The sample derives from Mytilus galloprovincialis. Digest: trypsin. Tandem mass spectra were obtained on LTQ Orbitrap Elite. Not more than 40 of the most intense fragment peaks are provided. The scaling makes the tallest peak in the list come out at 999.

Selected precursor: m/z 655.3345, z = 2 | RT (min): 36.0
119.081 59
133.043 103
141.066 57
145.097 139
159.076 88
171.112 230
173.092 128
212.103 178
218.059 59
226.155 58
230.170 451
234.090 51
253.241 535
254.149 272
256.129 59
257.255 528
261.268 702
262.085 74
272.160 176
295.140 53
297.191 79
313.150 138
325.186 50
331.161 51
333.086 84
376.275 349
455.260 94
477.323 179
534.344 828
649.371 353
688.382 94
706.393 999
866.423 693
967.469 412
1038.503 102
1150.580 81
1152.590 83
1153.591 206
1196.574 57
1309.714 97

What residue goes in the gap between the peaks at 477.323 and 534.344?
The gap comes to 57.021. The residue that fits is glycine (G), residue mass 57.021.

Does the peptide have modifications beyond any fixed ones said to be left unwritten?
Affirmative: carbamidomethylation on C6 and a TMT 6/10/11-plex tag on K11.

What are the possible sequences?
IGTATC[Carbamidomethyl]GDGTK[TMT6plex] - 0.99

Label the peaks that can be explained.
133.04 immonium C(cam), 141.07 internal GT-H2O, 145.10 internal TA-CO, 159.08 internal GT, 171.11 b2, 173.09 internal TA, 218.06 internal C[Carbamidomethyl]G, 230.17 intact tag, 234.09 internal TC[Carbamidomethyl]-CO, 254.15 b3-H2O, 262.09 internal TC[Carbamidomethyl], 272.16 b3, 325.19 b4-H2O, 331.16 internal GTAT, 333.09 internal C[Carbamidomethyl]GD, 376.28 y1, 477.32 y2, 534.34 y3, 649.37 y4, 688.38 y5-H2O, 706.39 y5, 866.42 y6, 967.47 y7, 1038.50 y8, 1196.57 y10

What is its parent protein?
Fibrillin 1 (MGAL_10B036187, A0A8B6GUZ8), residues 996 to 1006.

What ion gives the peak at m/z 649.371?
What appears at m/z 649.371 is y4, namely the last 4 residues (DGTK), charge 1+.

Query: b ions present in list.
b2 and b3.